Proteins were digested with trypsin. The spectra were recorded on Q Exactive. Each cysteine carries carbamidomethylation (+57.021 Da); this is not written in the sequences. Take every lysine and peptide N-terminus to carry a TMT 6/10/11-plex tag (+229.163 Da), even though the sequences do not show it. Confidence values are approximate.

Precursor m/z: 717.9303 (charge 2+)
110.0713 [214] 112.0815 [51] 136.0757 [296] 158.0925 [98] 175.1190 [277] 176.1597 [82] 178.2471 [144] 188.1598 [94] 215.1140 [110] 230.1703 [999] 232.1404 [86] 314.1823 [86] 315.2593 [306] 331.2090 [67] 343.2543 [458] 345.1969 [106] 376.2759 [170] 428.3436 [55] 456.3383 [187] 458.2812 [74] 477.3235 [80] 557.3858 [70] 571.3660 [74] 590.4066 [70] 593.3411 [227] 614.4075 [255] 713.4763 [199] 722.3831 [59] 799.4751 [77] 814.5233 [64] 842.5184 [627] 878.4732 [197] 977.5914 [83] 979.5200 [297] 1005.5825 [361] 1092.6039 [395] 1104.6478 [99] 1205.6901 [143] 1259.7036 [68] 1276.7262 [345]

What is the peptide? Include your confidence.
LLTGVEYVVGR
Confidence: near certain
Next best: none found

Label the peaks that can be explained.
[(175.1190, "y1 +R"), (232.1404, "y2 +G"), (331.2090, "y3 +V"), (593.3411, "y5 +YV"), (722.3831, "y6 +E"), (878.4732, "y8 +GV"), (979.5200, "y9 +T"), (1092.6039, "y10 +L"), (343.2543, "b1 +L"), (456.3383, "b2 +L"), (557.3858, "b3 +T"), (614.4075, "b4 +G"), (713.4763, "b5 +V"), (842.5184, "b6 +E"), (1005.5825, "b7 +Y"), (1104.6478, "b8 +V"), (158.0925, "y1-NH3"), (215.1140, "y2-NH3"), (314.1823, "y3-NH3"), (315.2593, "a1"), (428.3436, "a2"), (814.5233, "a6"), (977.5914, "a7"), (136.0757, "imm(Y)"), (230.1703, "whole tag")]

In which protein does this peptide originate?
Nibrin (NBN, O60934), residues 18 to 28.

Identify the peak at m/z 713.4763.
The peak at m/z 713.4763 comes from b5, that is, the first 5 residues (LLTGV), charge 1+.

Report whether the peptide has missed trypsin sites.
None present.